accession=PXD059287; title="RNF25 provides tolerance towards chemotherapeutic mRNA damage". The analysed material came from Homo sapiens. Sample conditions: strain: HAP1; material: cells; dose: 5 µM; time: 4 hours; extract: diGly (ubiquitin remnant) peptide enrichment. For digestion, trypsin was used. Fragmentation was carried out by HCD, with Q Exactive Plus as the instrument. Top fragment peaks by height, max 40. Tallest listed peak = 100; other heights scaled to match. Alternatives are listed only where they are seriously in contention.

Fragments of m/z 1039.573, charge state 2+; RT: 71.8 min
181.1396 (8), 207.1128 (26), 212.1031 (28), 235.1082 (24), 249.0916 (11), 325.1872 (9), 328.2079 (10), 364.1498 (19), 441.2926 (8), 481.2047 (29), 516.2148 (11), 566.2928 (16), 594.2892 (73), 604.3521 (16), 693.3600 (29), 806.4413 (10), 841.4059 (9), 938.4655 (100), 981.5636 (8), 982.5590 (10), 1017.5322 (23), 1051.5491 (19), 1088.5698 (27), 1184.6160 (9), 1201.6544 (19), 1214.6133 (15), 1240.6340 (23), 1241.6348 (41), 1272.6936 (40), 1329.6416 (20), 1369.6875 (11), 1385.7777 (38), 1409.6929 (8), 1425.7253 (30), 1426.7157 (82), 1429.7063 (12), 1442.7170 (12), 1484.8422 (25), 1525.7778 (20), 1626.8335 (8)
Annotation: y9 at 1017.53; y10 +A at 1088.57; y11 +L at 1201.65; y12 +A at 1272.69; y13 +I at 1385.78; y14 +V at 1484.84; b5 at 481.20; b6 +I at 594.29; b7 +V at 693.36; b8 +I at 806.44; a6 at 566.29; internal PNI at 325.19
Best candidate: [Gln->pyro-Glu]-QASPNIVIALAGNKADLASK[GG] (prob. 50%); or [Gln->pyro-Glu]-QASPNIVIALAGNK[GG]ADLASK (prob. 40%)
The peaks do not settle the modification site.
Measured neutral mass: 2077.131 Da